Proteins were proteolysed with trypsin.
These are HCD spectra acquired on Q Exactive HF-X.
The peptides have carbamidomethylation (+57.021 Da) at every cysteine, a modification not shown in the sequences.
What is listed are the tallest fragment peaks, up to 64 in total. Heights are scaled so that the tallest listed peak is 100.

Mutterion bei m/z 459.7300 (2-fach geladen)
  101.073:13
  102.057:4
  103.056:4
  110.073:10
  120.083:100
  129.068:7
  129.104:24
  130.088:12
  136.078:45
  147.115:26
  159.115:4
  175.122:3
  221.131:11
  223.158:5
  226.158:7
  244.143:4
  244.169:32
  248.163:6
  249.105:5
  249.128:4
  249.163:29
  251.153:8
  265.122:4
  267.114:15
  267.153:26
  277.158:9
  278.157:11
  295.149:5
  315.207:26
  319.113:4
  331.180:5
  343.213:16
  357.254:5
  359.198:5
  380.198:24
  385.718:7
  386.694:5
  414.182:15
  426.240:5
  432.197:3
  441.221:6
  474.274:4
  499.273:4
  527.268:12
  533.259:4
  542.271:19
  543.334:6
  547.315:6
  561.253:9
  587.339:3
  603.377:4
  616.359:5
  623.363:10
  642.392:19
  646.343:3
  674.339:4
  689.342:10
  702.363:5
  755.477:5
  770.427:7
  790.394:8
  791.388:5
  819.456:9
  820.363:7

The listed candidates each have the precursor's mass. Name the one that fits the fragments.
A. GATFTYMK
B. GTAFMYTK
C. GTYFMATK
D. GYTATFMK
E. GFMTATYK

Pick A, GATFTYMK.

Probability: 0.99
Peaks accounted for: F immonium (120.083); Y immonium (136.078); y1 (147.115); y1-18 (129.104); y4 (542.271); a2 (101.073); y1-17 (130.088); y2 (278.157); y5 (689.342); y6 (790.394); b2 (129.068); y3 (441.221); y6-18(2+) (386.694)
Another precursor seems to contribute: FFEHIPK, 2+, precursor 459.25. Ions: y2 (244.169); b2 (295.149); y3 (357.254); b4 (561.253); y5 (623.363); b5 (674.339); y6 (770.427)